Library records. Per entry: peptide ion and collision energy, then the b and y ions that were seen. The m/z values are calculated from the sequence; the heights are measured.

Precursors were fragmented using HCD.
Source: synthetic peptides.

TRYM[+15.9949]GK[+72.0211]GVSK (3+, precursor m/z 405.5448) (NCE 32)
147.113 80 y1
195.621 1 y4^2
234.145 80 y2
258.156 36 b2
284.631 2 b4^2
295.679 2 y5^2
333.213 15 y3
390.235 100 y4
421.219 56 b3
441.711 11 b7^2
491.245 17 b8^2
557.290 10 y9^2
568.255 9 b4
590.351 11 y5
647.372 49 y6
825.392 4 b6
882.414 12 b7
957.471 1 y8

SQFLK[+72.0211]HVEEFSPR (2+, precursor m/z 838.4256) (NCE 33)
175.119 29 y1
216.098 67 b2
272.172 10 y2
359.204 9 y3
363.166 60 b3
476.250 14 b4
500.746 16 y8^2
506.272 16 y4
600.804 12 y9^2
635.315 17 y5
657.346 6 y10^2
676.366 5 b5
730.880 16 y11^2
764.357 40 y6
813.425 11 b6
863.426 48 y7
912.494 7 b7
1000.485 100 y8
1041.536 5 b8
1170.579 5 b9
1200.601 49 y9
1313.685 20 y10
1317.647 4 b10
1460.753 20 y11

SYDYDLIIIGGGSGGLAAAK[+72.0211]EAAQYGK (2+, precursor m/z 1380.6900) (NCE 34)
147.113 25 y1
204.134 44 y2
251.103 68 b2
366.130 86 b3
367.198 55 y3
495.256 41 y4
566.293 65 y5
637.330 86 y6
644.220 55 b5
757.304 100 b6
766.373 60 y7
870.388 41 b7
966.489 55 y8
1037.526 57 y9
1108.563 34 y10
1179.600 27 y11
1550.781 24 y16
1664.824 45 y18

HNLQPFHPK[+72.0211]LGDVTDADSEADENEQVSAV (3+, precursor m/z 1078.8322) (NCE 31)
118.086 31 y1
189.123 44 y2
252.109 32 b2
276.155 52 y3
365.193 12 b3
375.224 11 y4
437.720 6 b7^2
493.252 38 b4
503.282 10 y5
586.304 26 b9^2
590.305 3 b5
642.846 10 b10^2
728.870 26 b12^2
737.373 21 b6
778.404 70 b13^2
828.928 31 b14^2
874.432 50 b7
886.442 28 b15^2
921.960 69 b16^2
971.485 13 b8
979.474 100 b17^2
1022.990 19 b18^2
1061.475 52 y10
1087.511 85 b19^2
1123.030 64 b20^2
1171.601 2 b9
1180.543 59 b21^2
1181.032 38 y22^2
1245.064 72 b22^2
1284.685 2 b10
1302.086 38 b23^2
1366.607 37 b24^2
1430.636 39 b25^2
1480.171 17 b26^2
1555.802 5 b13
1679.688 2 y16
1771.876 5 b15

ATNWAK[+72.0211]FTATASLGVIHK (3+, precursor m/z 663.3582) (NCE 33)
147.113 99 y1
173.092 33 b2
284.172 48 y2
287.135 25 b3
397.256 42 y3
553.346 100 y5
666.430 32 y6
744.367 24 b6
753.462 89 y7
824.499 54 y8
851.470 22 y15^2
925.547 83 y9
996.584 38 y10
1097.631 58 y11
1244.700 48 y12

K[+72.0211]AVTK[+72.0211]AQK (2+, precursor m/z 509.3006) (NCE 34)
147.113 19 y1
272.160 47 b2
275.171 14 y2
346.208 28 y3
371.229 31 b3
472.277 18 b4
546.325 30 y4
647.372 56 y5
672.393 2 b5
743.430 2 b6
746.441 100 y6
817.478 63 y7